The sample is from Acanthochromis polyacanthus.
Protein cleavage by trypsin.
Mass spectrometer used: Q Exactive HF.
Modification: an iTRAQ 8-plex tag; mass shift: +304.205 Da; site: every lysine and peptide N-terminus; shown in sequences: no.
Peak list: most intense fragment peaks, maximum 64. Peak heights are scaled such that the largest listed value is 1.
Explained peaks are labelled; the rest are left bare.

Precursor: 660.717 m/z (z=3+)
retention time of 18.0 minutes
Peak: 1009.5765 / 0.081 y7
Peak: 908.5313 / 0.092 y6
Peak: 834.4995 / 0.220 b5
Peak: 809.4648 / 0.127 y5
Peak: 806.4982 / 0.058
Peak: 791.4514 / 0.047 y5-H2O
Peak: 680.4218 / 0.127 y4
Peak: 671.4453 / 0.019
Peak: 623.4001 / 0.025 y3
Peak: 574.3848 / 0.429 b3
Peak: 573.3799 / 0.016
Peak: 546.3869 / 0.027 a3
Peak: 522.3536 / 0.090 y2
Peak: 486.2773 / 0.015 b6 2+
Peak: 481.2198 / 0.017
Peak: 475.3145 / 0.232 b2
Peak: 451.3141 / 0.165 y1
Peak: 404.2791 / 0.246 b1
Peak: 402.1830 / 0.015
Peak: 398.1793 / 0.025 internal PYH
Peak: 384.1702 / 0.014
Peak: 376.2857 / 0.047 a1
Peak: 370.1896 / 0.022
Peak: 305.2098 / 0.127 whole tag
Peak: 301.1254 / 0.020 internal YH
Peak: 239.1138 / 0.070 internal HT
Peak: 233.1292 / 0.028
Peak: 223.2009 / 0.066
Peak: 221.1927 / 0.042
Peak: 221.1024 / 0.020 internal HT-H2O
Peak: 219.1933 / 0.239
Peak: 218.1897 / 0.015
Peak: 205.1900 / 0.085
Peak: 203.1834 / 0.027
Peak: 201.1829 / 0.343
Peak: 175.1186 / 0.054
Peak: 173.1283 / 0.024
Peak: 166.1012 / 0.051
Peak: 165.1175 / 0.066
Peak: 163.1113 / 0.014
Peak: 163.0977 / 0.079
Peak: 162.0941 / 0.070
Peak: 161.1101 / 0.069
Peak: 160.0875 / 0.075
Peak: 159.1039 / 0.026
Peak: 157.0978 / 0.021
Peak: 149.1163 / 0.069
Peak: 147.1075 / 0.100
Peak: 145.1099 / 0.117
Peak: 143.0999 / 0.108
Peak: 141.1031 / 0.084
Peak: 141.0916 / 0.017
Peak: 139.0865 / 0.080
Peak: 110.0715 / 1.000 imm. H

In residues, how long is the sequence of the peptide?
13 residues in total.

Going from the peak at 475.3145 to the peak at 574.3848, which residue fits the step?
They sit 99.0703 apart, and that matches valine (V) (residue mass 99.0684).

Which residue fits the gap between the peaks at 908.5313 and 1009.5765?
They sit 101.0452 apart, and that matches threonine (T) (residue mass 101.0477).

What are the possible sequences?
  VAVPYHTVEGTAK [confident]

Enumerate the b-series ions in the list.
b1, b2, b3, b5 and b6.

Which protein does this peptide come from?
Solute carrier family 8 member 4a (A0A3Q1F6U3), residues 573 to 585 (shared; other genes: 1).

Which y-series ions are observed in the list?
y1, y2, y3, y4, y5, y6 and y7.